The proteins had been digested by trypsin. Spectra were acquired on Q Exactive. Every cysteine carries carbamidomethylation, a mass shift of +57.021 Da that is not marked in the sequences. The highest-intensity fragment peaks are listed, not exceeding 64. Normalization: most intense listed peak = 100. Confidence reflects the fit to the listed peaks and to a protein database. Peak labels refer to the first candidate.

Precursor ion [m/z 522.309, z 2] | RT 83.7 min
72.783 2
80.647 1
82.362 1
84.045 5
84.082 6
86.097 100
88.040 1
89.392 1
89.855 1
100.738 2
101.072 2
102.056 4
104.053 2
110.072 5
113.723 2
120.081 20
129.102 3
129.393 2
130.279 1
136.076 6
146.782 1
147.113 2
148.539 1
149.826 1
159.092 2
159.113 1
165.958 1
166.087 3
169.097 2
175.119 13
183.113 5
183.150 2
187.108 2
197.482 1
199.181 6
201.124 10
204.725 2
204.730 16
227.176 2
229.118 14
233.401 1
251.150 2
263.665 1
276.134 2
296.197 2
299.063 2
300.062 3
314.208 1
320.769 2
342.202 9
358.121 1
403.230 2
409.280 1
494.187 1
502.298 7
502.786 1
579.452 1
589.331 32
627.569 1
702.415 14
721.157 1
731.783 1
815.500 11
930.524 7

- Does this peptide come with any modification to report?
  Yep: deamidation on Q8.

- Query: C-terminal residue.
  Arginine [R].

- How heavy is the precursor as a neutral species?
  1042.603 Da; that is (m/z − 1.00728) times 2.

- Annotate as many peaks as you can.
  175.12 (y(1)) | 403.23 (y(3)) | 502.30 (y(4)) | 589.33 (y(5)) | 702.42 (y(6)) | 815.50 (y(7)) | 930.52 (y(8)) | 229.12 (b(2)) | 342.20 (b(3)) | 201.12 (a(2)) | 314.21 (a(3)) | 159.11 (internal SV-CO) | 169.10 (internal SV-H2O) | 187.11 (internal SV) | 199.18 (internal LL-CO) | 227.18 (internal LL) | 86.10 (L/I immonium) | 88.04 (D immonium)

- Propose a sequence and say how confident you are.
  * LDLLSVVQ(+0.98)R, 98%

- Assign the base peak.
  m/z 86.097 is L/I immonium: the immonium ion of leucine or isoleucine.

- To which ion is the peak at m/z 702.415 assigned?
  The peak at m/z 702.415 belongs to y(6), i.e. the last 6 residues (LSVVQR), charge 1+.